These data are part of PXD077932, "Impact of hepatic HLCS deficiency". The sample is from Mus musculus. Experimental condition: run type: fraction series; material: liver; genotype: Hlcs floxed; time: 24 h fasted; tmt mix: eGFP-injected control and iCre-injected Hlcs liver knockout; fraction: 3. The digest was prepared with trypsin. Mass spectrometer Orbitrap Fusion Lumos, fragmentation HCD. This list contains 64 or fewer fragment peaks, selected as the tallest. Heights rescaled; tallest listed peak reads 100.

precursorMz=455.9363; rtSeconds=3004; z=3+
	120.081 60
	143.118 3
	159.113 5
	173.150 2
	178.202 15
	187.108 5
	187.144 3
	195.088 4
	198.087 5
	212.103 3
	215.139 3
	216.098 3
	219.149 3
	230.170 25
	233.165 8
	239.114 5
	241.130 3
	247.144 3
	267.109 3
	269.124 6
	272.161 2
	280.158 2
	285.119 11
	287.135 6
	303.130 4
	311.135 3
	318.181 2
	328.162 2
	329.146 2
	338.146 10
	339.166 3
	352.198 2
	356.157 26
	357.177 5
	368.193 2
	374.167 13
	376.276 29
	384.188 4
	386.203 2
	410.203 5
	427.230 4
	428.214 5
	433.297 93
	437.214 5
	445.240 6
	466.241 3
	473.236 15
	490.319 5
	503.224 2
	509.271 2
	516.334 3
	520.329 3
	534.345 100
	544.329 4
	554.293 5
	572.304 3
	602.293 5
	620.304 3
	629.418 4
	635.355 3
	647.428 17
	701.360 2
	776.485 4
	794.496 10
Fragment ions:
imm F: 120.081
a2: 159.113
b2: 187.108
internal IT-CO: 187.144
internal GGT-H2O: 198.087
internal IT: 215.139
internal GGT: 216.098
internal VF-CO: 219.149
tag ion: 230.170
internal VF: 247.144
internal TAV: 272.161
internal GGTA: 287.135
internal SGGT: 303.130
internal AVF: 318.181
y1: 376.276
b5-H2O: 384.188
y2: 433.297
a6: 445.240
b6: 473.236
y3-H2O: 516.334
y3: 534.345
b7-H2O: 554.293
b7: 572.304
y4-H2O: 629.418
y4: 647.428
b8-H2O: 701.360
y5-H2O: 776.485
y5: 794.496
Peptide matches:
1. VSGGTAVFITGK[TMT6plex] (99%)
Modified residues: a TMT 6/10/11-plex tag on K12
Chemical formula: C59[13C]4H105N14[15N]O18
Explained intensity: 70%
Bond coverage: 7 of 11
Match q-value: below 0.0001
From protein: von Willebrand factor A domain-containing protein 5A (Vwa5a, Q99KC8)
Protein positions: 436-447
Taxon: Mus musculus